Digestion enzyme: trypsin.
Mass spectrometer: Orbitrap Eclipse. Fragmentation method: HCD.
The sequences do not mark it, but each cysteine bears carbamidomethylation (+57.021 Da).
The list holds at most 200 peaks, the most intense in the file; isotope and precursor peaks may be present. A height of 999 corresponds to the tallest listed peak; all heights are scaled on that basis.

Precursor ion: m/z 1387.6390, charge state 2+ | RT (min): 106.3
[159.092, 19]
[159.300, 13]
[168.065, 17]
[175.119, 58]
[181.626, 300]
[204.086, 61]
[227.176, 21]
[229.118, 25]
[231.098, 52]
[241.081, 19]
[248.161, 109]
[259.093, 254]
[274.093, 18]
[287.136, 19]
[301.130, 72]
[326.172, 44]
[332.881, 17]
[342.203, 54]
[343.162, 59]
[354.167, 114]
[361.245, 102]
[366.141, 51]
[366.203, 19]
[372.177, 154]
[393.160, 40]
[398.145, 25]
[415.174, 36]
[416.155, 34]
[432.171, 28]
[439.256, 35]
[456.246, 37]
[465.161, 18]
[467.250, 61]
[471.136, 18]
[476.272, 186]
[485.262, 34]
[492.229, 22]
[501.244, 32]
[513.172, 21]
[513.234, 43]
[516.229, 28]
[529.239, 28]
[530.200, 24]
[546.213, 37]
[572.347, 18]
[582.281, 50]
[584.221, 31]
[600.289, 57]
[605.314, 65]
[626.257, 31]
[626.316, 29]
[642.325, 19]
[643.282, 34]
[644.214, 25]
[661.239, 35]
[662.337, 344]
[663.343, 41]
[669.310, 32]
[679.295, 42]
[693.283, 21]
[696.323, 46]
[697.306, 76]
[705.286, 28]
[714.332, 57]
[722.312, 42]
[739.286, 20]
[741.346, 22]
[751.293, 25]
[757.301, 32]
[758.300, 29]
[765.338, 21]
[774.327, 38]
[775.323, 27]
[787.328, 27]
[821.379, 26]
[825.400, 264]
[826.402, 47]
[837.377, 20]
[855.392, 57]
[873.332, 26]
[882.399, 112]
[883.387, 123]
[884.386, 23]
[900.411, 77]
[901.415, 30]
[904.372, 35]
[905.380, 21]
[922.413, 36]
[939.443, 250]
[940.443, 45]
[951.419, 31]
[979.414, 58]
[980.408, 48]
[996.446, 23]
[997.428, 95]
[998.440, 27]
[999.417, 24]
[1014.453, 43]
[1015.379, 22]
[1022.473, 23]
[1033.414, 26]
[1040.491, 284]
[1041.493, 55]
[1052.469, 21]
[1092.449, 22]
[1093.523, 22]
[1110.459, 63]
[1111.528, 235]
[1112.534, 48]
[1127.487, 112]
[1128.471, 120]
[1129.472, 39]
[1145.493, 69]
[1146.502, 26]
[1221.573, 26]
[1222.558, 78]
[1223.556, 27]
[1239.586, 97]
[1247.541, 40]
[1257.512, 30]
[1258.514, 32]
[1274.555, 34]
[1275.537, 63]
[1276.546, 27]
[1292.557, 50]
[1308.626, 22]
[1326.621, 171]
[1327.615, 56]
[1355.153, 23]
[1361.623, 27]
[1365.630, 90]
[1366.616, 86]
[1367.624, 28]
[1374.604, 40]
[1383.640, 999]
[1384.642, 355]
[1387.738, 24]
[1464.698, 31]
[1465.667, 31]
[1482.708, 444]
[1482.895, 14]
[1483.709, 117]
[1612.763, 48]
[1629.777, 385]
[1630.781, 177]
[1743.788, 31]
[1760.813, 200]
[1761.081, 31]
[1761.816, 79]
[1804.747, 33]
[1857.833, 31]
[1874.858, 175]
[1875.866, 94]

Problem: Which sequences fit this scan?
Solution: EEILDNWNMFVGSQATNYGEDLTK (99%)

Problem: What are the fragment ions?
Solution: 159.092 = immonium W | 227.176 = internal IL | 229.118 = internal LD | 231.098 = a2 | 241.081 = b2-H2O | 248.161 = y2 | 259.093 = b2 | 287.136 = internal SQA | 301.130 = internal NW | 342.203 = internal ILD | 343.162 = internal LDN | 354.167 = b3-H2O | 361.245 = y3 | 372.177 = b3 | 393.160 = internal NMF | 415.174 = internal NWN | 416.155 = internal DNW | 432.171 = internal WNM | 456.246 = internal ILDN | 465.161 = internal YGED | 467.250 = b4-H2O | 476.272 = y4 | 485.262 = b4 | 492.229 = internal NMFV | 529.239 = internal LDNW | 530.200 = internal DNWN | 546.213 = internal NWNM | 582.281 = b5-H2O | 600.289 = b5 | 605.314 = y5 | 662.337 = y6 | 663.343 = y6 isotope | 696.323 = b6-H2O | 697.306 = b6-NH3 | 714.332 = b6 | 825.400 = y7 | 826.402 = y7 isotope | 882.399 = b7-H2O | 883.387 = b7-NH3 | 884.386 = b7-NH3 isotope | 900.411 = b7 | 901.415 = b7 isotope | 922.413 = y8-NH3 | 939.443 = y8 | 940.443 = y8 isotope | 996.446 = b8-H2O | 997.428 = b8-NH3 | 998.440 = b8-NH3 isotope | 1014.453 = b8 | 1022.473 = y9-H2O | 1040.491 = y9 | 1041.493 = y9 isotope | 1093.523 = y10-H2O | 1111.528 = y10 | 1112.534 = y10 isotope | 1127.487 = b9-H2O | 1128.471 = b9-NH3 | 1129.472 = b9-NH3 isotope | 1145.493 = b9 | 1146.502 = b9 isotope | 1221.573 = y11-H2O | 1222.558 = y11-NH3 | 1223.556 = y11-NH3 isotope | 1239.586 = y11 | 1274.555 = b10-H2O | 1275.537 = b10-NH3 | 1276.546 = b10-NH3 isotope | 1292.557 = b10 | 1326.621 = y12 | 1327.615 = y12 isotope | 1365.630 = y13-H2O | 1366.616 = y13-NH3 | 1367.624 = y13-NH3 isotope | 1374.604 = b11-NH3 | 1383.640 = y13 | 1384.642 = y13 isotope | 1464.698 = y14-H2O | 1482.708 = y14 | 1483.709 = y14 isotope | 1612.763 = y15-NH3 | 1629.777 = y15 | 1630.781 = y15 isotope | 1743.788 = y16-NH3 | 1760.813 = y16 | 1761.816 = y16 isotope | 1857.833 = y17-NH3 | 1874.858 = y17 | 1875.866 = y17 isotope

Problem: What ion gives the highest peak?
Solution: The peak at m/z 1383.640 is assigned to y13, which represents the last 13 residues (GSQATNYGEDLTK), charge 1+.